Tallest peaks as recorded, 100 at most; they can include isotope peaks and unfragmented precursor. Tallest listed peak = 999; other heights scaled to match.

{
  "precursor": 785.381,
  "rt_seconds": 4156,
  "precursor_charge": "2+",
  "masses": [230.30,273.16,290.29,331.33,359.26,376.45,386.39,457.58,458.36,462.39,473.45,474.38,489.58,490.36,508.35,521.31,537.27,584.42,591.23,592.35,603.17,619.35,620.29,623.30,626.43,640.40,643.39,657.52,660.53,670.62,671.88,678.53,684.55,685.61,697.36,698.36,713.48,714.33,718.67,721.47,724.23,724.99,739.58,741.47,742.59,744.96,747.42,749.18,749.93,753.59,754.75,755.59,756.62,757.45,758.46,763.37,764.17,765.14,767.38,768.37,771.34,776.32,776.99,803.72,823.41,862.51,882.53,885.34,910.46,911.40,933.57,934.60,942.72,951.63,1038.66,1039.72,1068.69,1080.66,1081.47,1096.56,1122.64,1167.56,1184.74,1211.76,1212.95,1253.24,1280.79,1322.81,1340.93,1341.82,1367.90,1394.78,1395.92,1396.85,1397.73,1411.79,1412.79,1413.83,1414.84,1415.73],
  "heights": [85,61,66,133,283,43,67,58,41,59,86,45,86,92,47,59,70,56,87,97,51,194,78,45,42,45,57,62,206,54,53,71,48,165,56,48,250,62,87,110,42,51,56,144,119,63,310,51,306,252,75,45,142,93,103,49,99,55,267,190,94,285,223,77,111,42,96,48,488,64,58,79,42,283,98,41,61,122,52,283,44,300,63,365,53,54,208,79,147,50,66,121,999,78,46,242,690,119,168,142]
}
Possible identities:
#1 [TMT6plex]-EMEQYWAIDR	0.99
Molecular formula: C67[13C]4H105N16[15N]O21S
Matched intensity: 36%
Cleavages seen: 8 of 9
From protein: Complement component C8 beta chain (C8b, Q8BH35)
Position in protein: 164-173
Taxon: Mus musculus
Residues the ladder does not order: D9-R10
Peak annotations:
910.46 → b5
1211.76 → y9
747.42 → b4
1167.56 → b7
776.32 → prec-H2O++
359.26 → b1
951.63 → y7
1096.56 → b6
1280.79 → b8
660.53 → y5
619.35 → b3
331.33 → a1
1080.66 → y8
823.41 → y6
882.53 → a5
490.36 → b2
591.23 → a3
934.60 → y7-NH3
620.29 → b3 13C
290.29 → y2
911.40 → b5 13C
273.16 → y2-NH3
462.39 → a2
933.57 → y7-H2O
643.39 → y5-NH3
1212.95 → y9 13C
1081.47 → y8 13C
474.38 → y4

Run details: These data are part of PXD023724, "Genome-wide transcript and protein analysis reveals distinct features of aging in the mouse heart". Material from Mus musculus was analysed. Recorded for this sample: strain: Diversity Outbred; material: heart; mixed in run: 10 mice of ages 6, 12 and 18 months, both sexes. Proteins were digested with trypsin. The fragmentation method was CID, and the measurements were made on Orbitrap Fusion. Low-resolution MS/MS; allow 0.5 m/z on fragment masses.